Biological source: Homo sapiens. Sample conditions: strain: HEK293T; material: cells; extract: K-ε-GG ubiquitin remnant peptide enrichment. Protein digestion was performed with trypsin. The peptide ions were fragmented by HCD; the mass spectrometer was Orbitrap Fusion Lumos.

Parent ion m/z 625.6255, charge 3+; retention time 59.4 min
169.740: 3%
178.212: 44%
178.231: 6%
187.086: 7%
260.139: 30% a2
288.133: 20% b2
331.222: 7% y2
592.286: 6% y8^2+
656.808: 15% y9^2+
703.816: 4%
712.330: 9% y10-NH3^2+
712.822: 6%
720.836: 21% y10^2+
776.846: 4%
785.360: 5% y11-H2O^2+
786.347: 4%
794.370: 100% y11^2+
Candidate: TWFQEYMNSK[GG]DRR - 90%
Chemical formula: C81H119N25O25S
Theoretical neutral mass: 1873.8530 Da
Intensity explained: 73%
Bonds covered: 5 of 12
Protein: Nuclear pore complex protein Nup93 (NUP93, Q8N1F7)
Location: 350-362
Measured neutral mass: 1873.855 Da
Residues whose order the peaks leave open: T1-W2, Y6-D11